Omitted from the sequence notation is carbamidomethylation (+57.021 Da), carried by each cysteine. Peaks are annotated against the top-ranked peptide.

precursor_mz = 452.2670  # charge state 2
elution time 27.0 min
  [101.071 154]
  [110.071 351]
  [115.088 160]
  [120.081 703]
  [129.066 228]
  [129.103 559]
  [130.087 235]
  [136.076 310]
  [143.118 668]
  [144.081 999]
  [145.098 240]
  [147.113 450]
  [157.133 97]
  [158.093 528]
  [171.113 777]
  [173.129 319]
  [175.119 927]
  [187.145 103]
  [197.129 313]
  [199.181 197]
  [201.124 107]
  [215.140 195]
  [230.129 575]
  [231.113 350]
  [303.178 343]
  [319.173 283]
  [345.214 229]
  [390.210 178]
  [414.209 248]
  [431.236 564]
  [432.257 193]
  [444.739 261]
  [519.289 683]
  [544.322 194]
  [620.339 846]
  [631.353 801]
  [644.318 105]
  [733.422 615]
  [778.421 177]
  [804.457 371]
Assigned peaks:
- 175.119: y1 +R
- 319.173: y3 +SG
- 432.257: y4 +I
- 519.289: y5 +S
- 620.339: y6 +T
- 733.422: y7 +L
- 804.457: y8 +A
- 171.113: b2 +VA
- 158.093: y1-NH3
- 143.118: a2
Matches:
* VALTSISGR - almost certain
Mods: none
Calculated monoisotopic mass: 902.5185 Da
Precursor error: +1.0 ppm
Explained intensity: 38%
Protein: RNA pseudouridine synthase (PTTT1_LOCUS44102, A0A8J9TW21)
Taxon: Phaeodactylum tricornutum
Observed mass: 902.519 Da

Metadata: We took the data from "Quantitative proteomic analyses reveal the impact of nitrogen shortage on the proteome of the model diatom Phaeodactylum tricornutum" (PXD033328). Organism: Phaeodactylum tricornutum. 20 µg protein stacked in NuPAGE gel, in-gel trypsin digestion, tip-based strong cation exchange into 4 fractions, C18 desalting; nanoLC (Reprosil C18, 140 min gradient) on Q Exactive HF, data-dependent MS/MS. Sample conditions: strain: Pt1 CCMP2561; material: cells; time: 7 days. Enzyme: trypsin. Recorded with HCD fragmentation (instrument: Q Exactive HF).